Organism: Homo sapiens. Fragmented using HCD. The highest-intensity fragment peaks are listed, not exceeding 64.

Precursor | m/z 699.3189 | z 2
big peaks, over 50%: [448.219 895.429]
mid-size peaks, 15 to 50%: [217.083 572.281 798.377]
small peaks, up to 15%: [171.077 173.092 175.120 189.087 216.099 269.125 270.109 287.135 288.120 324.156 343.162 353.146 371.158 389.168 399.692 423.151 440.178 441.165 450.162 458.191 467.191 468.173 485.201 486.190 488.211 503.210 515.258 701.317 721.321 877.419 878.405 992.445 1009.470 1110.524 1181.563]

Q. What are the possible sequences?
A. TDATNPPEGPQDR 0.99

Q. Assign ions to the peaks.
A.
  175.120 y1 +R
  515.258 y4 +PQD
  572.281 y5 +G
  701.317 y6 +E
  798.377 y7 +P
  399.692 y7^2
  895.429 y8 +P
  448.219 y8^2
  1009.470 y9 +N
  1110.524 y10 +T
  1181.563 y11 +A
  217.083 b2 +TD
  288.120 b3 +A
  389.168 b4 +T
  503.210 b5 +N
  877.419 y8-H2O
  878.405 y8-NH3
  992.445 y9-NH3
  270.109 b3-H2O
  371.158 b4-H2O
  485.201 b5-H2O
  486.190 b5-NH3
  189.087 a2
  173.092 int. AT
  216.099 int. TN
  269.125 int. ATN-H2O
  287.135 int. ATN
  324.156 int. PPE

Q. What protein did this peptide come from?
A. Stanniocalcin-2 (STC2, O76061), residues 25 to 37.

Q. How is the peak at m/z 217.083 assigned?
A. The peak at m/z 217.083 is b2: the first 2 residues (TD), charge 1+.

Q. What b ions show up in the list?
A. b2, b3, b4 and b5.